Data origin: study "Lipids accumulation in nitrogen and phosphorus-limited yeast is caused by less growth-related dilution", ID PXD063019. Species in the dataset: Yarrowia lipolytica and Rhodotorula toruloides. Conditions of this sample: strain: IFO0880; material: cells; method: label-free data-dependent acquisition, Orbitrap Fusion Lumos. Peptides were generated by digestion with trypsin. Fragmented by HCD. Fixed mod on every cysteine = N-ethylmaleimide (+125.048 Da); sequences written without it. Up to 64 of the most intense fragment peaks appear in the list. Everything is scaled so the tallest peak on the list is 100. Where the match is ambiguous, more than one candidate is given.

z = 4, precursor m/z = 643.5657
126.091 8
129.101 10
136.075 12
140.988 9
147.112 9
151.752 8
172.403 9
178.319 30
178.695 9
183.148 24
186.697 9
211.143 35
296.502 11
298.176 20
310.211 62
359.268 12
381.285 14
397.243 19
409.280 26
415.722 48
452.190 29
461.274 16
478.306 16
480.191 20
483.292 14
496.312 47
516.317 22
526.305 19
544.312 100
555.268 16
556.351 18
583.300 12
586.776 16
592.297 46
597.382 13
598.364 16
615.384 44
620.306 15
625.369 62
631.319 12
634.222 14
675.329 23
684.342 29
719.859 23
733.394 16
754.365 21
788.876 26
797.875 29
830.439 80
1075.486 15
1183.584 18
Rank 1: SIRPYHTAQEPSASSEPLESWAK (highly likely)
Mods: none; Monoisotopic mass: 2570.2401 Da; Intensity explained: 32%; Bond coverage: 7 of 22; Observed mass: 2570.234 Da; Termini: one end was not made by the enzyme
Fragment matches:
126.091 8 ?
129.101 10 y1-H2O
136.075 12 Y immonium
140.988 9 ?
147.112 9 y1
151.752 8 ?
172.403 9 ?
178.319 30 ?
178.695 9 ?
183.148 24 ?
186.697 9 ?
211.143 35 ?
296.502 11 ?
298.176 20 ?
310.211 62 ?
359.268 12 ?
381.285 14 ?
397.243 19 ?
409.280 26 ?
415.722 48 y7++
452.190 29 ?
461.274 16 ?
478.306 16 ?
480.191 20 ?
483.292 14 ?
496.312 47 ?
516.317 22 ?
526.305 19 ?
544.312 100 ?
555.268 16 ?
556.351 18 ?
583.300 12 b10-H2O++
586.776 16 ?
592.297 46 b10++
597.382 13 ?
598.364 16 ?
615.384 44 ?
620.306 15 y5
625.369 62 ?
631.319 12 ?
634.222 14 ?
675.329 23 b12-H2O++
684.342 29 b12++
719.859 23 b13++
733.394 16 y6
754.365 21 b14-H2O++
788.876 26 ?
797.875 29 b15-H2O++
830.439 80 y7
1075.486 15 ?
1183.584 18 b10